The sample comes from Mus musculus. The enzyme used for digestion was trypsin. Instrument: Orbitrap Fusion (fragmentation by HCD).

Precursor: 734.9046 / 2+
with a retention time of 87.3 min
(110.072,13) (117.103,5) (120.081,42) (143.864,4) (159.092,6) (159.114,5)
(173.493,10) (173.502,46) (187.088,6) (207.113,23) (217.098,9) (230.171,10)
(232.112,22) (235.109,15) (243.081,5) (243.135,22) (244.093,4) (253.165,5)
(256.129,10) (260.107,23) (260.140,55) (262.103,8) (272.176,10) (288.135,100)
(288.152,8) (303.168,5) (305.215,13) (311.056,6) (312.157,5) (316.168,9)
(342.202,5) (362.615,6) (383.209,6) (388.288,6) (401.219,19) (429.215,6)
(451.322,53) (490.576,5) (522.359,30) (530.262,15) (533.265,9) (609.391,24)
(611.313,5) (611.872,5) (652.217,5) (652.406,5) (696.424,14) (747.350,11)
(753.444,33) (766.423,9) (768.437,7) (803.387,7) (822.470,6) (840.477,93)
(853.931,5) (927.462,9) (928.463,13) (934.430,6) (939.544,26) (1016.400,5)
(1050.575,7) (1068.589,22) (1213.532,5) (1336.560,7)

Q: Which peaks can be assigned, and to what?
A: [(451.322, "y1 +K[+304.2071]"), (522.359, "y2 +A"), (609.391, "y3 +S"), (696.424, "y4 +S"), (753.444, "y5 +G"), (840.477, "y6 +S"), (939.544, "y7 +V"), (1068.589, "y8 +E"), (288.135, "b2 +TW"), (401.219, "b3 +I"), (530.262, "b4 +E"), (822.470, "y6-18"), (1050.575, "y8-18"), (383.209, "b3-18"), (260.140, "a2"), (243.135, "int IE"), (342.202, "int IEV"), (429.215, "int WIE"), (159.092, "immonium W"), (305.215, "whole tag")]

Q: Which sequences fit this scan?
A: TWIEVSGSSAK[+304.2071]
ID confidence: firm

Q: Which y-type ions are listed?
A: y1, y2, y3, y4, y5, y6, y7 and y8.

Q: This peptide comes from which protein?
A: Protein transport protein Sec61 subunit alpha isoform 2 (Sec61a2, Q9JLR1), residues 378 to 388 (shared; other genes: 1).